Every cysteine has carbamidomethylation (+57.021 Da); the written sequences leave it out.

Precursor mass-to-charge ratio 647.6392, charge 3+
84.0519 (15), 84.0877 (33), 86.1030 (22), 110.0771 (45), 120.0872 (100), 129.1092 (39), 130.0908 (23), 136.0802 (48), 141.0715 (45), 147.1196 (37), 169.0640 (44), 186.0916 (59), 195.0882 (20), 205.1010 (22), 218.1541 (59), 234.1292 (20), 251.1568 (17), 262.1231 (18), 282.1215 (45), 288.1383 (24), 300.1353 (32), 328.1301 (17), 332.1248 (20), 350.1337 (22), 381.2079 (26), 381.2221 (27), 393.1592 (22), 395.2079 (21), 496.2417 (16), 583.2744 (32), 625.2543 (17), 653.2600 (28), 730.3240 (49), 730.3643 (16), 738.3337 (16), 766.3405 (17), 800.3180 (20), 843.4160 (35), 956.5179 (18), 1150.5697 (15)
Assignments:
- y2 +AK, 218.1541
- y3 +Y, 381.2079
- y4 +D, 496.2417
- y5 +S, 583.2744
- y6 +F, 730.3240
- y7 +I, 843.4160
- y8 +I, 956.5179
- y10 +GH, 1150.5697
- b2 +AN, 186.0916
- y1-NH3, 130.0908
- b2-NH3, 169.0640
- int. FGG, 262.1231
- int. SGH, 282.1215
- int. FSD-H2O, 332.1248
- int. FSD, 350.1337
- int. SGHI, 395.2079
Candidates, best first:
1) ANFGGEQSGHIIFSDYAK, probability 0.99
Modifications: none; Chemical formula: C87H125N23O28; Calculated monoisotopic mass: 1939.9064 Da; Bond coverage: 9 of 17; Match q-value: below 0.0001; Protein: Phosphoglucosamine mutase (glmM, P25177); Protein's organism: Helicobacter pylori; Order taken from the database: A1-N2, F3-S8, G9-H10, A17-K18

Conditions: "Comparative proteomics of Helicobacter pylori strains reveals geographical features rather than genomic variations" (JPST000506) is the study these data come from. Conditions of this sample: organism: Helicobacter pylori. Digested with trypsin.